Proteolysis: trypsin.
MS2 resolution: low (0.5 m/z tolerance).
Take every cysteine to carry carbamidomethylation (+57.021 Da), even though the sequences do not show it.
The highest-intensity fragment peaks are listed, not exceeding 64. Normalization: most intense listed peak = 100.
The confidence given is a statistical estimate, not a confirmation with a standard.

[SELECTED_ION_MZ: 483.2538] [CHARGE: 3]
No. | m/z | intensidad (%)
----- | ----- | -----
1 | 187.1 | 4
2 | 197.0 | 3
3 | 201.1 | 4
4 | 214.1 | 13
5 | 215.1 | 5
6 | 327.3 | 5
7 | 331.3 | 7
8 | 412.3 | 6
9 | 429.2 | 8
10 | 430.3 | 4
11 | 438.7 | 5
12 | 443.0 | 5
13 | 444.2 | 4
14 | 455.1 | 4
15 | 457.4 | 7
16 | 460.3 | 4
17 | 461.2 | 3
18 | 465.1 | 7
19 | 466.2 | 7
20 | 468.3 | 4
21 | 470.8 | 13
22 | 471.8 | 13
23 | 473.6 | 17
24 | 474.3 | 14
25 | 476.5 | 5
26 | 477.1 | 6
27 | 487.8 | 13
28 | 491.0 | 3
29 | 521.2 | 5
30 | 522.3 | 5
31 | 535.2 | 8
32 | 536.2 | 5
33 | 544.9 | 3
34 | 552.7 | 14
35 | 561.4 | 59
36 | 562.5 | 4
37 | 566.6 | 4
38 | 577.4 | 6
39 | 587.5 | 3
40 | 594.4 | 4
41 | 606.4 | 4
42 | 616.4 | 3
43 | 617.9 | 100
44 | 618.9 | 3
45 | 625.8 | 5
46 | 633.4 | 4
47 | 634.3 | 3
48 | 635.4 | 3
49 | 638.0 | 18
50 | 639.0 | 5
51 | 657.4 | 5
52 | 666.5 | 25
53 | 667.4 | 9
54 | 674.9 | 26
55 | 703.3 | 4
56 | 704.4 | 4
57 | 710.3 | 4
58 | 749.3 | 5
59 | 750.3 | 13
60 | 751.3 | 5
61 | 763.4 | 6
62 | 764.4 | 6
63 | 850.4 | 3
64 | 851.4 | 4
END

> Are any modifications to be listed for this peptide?
None to report.

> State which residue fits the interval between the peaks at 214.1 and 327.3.
For a gap of 113.2, the match is leucine or isoleucine (L/I), with residue mass 113.1.

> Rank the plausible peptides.
VNLFRPTENMAR
Confidence: 98%

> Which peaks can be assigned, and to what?
214.1: b_2 | 327.3: b_3 | 474.3: b_4 | 487.8: y_8++ | 561.4: y_9++ | 617.9: y_10++ | 674.9: y_11++